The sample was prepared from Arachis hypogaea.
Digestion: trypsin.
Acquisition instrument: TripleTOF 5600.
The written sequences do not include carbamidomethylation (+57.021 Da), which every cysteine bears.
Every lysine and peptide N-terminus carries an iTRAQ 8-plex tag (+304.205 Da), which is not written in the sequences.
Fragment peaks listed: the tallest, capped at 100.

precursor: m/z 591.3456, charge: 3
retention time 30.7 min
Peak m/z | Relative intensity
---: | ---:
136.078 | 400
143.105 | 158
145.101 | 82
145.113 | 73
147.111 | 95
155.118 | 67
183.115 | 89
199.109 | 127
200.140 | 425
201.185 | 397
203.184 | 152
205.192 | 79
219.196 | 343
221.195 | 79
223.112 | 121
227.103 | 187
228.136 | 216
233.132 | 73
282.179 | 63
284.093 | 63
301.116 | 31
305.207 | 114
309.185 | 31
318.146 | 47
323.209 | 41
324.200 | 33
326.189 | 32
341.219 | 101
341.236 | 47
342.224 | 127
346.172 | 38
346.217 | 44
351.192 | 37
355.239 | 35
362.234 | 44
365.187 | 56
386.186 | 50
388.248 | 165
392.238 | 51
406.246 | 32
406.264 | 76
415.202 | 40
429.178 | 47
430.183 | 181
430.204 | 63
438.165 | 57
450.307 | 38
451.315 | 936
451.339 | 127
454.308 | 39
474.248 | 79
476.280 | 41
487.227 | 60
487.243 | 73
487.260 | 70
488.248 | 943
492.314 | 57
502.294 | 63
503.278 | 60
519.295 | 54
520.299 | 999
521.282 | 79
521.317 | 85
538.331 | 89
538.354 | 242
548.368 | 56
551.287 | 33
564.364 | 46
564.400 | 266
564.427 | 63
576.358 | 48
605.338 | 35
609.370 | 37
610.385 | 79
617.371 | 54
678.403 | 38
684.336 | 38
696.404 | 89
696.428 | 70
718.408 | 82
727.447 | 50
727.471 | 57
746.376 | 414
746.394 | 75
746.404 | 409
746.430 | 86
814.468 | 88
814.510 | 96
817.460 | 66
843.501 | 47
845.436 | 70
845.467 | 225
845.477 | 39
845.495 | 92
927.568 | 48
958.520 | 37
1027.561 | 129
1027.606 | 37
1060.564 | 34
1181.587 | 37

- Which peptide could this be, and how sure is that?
  1. TNPEVLSYLK | 99%

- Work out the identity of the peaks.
  136.078  Y immonium
406.264  b1+
451.315  y1+
492.314  a2+
502.294  b2-H2O+
503.278  b2-NH3+
520.299  b2+
564.400  y2+
727.471  y3+
746.394  b4+
814.510  y4+
845.467  b5+
927.568  y5+
1027.561  b7-H2O+

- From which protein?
  Prolyl endopeptidase (Ahy_B09g099617, A0A444XV98), residues 102 to 111 (not unique: other genes encoding it, 2).

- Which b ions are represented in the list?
  b1, b2, b4 and b5.